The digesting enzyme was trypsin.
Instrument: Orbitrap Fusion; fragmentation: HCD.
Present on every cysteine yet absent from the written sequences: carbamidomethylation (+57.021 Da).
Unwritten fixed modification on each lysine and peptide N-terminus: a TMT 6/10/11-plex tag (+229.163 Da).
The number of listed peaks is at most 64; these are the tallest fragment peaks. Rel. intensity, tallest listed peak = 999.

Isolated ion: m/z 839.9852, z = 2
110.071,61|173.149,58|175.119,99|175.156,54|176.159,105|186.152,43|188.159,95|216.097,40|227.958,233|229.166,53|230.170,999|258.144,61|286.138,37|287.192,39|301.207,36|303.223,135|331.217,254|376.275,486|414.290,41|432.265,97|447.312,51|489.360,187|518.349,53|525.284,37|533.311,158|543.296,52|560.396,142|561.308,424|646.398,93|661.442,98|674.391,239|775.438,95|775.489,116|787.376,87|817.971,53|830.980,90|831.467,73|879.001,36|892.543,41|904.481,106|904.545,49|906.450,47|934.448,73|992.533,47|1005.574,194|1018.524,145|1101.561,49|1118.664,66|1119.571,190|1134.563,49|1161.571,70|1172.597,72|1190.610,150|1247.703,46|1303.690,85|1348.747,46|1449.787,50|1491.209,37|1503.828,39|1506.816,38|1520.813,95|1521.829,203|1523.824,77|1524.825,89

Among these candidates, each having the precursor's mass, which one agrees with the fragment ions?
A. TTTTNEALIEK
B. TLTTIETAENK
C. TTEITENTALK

Select C (TTEITENTALK). Matched b and y ions: 7 for A, 5 for B and 19 for C.

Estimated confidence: 0.99
Fragment annotation: 230.170: intact tag, 376.275: y1, 561.308: b3, 331.217: b1, 674.391: b4, 1005.574: y7, 1119.571: b8, 489.360: y2, 533.311: a3, 1190.610: b9, 1018.524: b7, 560.396: y3, 303.223: a1, 775.489: y5, 904.481: b6, 661.442: y4, 432.265: b2, 775.438: b5, 646.398: a4, 830.980: parent-H2O^2+, 1303.690: b10, 831.467: parent-NH3^2+, 1172.597: b9-H2O, 1118.664: y8, 543.296: b3-H2O, 1101.561: b8-H2O, 1247.703: y9, 1348.747: y10, 216.097: internal NT